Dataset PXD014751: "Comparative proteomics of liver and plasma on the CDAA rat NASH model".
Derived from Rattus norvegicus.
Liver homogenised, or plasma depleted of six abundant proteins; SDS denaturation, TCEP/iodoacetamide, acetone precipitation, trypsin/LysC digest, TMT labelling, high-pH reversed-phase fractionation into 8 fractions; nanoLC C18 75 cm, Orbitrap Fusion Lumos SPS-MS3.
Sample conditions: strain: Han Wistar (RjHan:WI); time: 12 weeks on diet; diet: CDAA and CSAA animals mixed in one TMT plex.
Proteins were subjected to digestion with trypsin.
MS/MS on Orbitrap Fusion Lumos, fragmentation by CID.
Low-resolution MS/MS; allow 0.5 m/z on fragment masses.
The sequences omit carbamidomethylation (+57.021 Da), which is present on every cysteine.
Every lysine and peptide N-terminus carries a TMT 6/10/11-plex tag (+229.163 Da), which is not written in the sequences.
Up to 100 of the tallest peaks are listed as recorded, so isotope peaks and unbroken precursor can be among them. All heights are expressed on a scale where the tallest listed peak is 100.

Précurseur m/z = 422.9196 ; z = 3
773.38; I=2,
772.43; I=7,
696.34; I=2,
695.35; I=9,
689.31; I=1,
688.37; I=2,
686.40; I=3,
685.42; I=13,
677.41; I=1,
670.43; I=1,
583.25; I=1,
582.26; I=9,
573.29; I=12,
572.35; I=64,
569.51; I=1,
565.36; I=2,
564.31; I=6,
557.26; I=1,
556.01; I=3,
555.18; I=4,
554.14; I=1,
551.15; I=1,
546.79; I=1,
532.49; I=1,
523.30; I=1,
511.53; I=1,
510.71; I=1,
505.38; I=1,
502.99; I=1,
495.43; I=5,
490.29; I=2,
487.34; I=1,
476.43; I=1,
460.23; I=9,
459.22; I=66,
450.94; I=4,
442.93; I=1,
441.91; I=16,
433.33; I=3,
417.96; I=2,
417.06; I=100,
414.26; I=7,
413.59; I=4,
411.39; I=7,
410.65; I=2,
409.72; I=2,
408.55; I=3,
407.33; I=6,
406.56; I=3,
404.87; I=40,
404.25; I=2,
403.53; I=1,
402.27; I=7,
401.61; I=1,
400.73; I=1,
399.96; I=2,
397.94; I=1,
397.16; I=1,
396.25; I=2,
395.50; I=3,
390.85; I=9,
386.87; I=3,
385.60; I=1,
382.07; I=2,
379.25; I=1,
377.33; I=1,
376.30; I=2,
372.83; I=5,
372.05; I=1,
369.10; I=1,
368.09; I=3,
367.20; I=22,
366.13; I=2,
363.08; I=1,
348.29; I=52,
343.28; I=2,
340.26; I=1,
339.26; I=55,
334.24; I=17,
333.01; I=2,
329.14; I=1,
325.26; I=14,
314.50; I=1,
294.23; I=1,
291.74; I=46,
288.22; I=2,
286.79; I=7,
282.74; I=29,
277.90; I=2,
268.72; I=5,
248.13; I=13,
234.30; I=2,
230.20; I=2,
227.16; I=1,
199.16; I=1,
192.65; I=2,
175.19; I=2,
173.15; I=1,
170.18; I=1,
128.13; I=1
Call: HQSLLGNIR 0.99
Modifications: only the fixed ones
Formula: C52[13C]4H96N17[15N]O15
Precursor error: -2.9 ppm
Share of listed intensity explained: 79%
Bonds covered: 6 of 8
Observed mass: 1265.737 Da
Residues whose order the peaks leave open: N7-R9
Annotation:
precursor-H2O^3+: 417.06
y4: 459.22
y5: 572.35
a1 or b4-H2O^2+: 339.26
b4^2+: 348.29
b3^2+: 291.74
b5^2+: 404.87
b3-H2O^2+: 282.74
b1: 367.20
y8-H2O^2+: 441.91
b2^2+: 248.13
y6: 685.42
y5 M+1: 573.29
b4: 695.35
b3: 582.26
y4 M+1: 460.23
y3: 402.27
y5^2+: 286.79
y7: 772.43
b3-H2O: 564.31
y8^2+: 450.94
b6^2+: 433.33
y6 M+1: 686.40
y7^2+: 386.87
b1 M+1: 368.09
y6^2+: 343.28
y4^2+: 230.20
b4 M+1: 696.34
y7 M+1: 773.38
b3-H2O M+1: 565.36
b3 M+1: 583.25